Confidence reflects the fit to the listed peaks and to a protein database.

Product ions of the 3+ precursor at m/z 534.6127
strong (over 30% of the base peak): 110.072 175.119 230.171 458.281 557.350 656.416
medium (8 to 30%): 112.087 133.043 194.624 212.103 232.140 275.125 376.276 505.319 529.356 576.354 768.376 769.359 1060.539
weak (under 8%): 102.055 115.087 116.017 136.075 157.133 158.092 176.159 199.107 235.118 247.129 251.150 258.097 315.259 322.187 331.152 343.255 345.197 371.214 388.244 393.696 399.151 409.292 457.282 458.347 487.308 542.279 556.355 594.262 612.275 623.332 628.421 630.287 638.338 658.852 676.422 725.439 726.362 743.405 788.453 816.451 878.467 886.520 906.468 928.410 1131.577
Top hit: (+229.16)-IDVVC(+57.02)PEGDGRR
Match probability: 0.99
Molecular formula: C63[13C]4H113N20[15N]O22S
Theoretical neutral mass: 1600.8194 Da
Precursor mass error: -2.0 ppm
Species: Achromobacter lyticus
Measured neutral mass: 1600.816 Da
Termini: one end was not made by the enzyme
Order not fixed by the main ion series: P6-D9, G10-R11
Ion assignments: 175.119 y1, 388.244 y3, 194.624 y3^2, 393.696 y7^2, 343.255 b1, 458.281 b2, 557.350 b3, 656.416 b4, 816.451 b5, 158.092 y1-NH3, 371.214 y3-NH3, 542.279 y5-H2O, 768.376 y7-H2O, 769.359 y7-NH3, 928.410 y8-H2O, 315.259 a1, 529.356 a3, 628.421 a4, 788.453 a5, 399.151 internal PEGD, 612.275 internal PEGDGR, 102.055 immonium E, 112.087 immonium R-NH3, 133.043 immonium C(cam), 230.171 intact tag

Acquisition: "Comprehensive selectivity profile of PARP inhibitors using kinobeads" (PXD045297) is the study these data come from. The biological material was derived from Homo sapiens. Proteins were digested with trypsin.